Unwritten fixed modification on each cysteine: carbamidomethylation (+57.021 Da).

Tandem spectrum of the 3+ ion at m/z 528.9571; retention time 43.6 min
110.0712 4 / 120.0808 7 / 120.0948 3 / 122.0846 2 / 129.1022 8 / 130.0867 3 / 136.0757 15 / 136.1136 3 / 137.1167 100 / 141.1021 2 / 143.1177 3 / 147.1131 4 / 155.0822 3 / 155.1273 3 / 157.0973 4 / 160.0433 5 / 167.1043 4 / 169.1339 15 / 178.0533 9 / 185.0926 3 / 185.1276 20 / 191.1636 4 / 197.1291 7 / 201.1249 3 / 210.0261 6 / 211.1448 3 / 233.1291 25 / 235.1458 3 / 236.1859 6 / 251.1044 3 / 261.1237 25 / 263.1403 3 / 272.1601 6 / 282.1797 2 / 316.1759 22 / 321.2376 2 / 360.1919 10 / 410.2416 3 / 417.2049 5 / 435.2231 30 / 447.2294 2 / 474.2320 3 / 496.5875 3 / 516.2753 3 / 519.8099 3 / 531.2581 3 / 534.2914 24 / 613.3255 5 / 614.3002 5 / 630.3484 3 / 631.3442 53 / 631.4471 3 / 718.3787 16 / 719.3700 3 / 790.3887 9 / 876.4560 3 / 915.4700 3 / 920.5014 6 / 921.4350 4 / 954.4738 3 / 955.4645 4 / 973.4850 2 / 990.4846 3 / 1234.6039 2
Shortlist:
1) VK[Label:13C(6)15N(2)]PYVNGTSPVYSR[Label:13C(6)15N(4)] [high]
Monoisotopic mass: 1583.8427 Da
Error: +4.3 ppm
Protein match: Inhibitor of Bruton tyrosine kinase (IBTK, Q9P2D0)
Observed mass: 1583.849 Da
Peak assignments:
ion	m/z
y1	185.1276
y2	272.1601
y3	435.2231
y4	534.2914
y5	631.3442
y5++	316.1759
y6	718.3787
y9	990.4846
b2	236.1859
y11-H2O	1234.6039
int. PYV	360.1919
int. PYVN	474.2320
int. PYVNG	531.2581
Y immonium	136.0757

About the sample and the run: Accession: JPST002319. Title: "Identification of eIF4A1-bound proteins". Sample from Homo sapiens. Conditions of this sample: strain: HEK293; material: cells; extract: streptavidin pulldown; silac mix: light naive cells vs heavy SBP-tagged eIF4A1-expressing cells. Digestion of the proteins employed trypsin. The mass spectrometer used for acquisition was Q Exactive.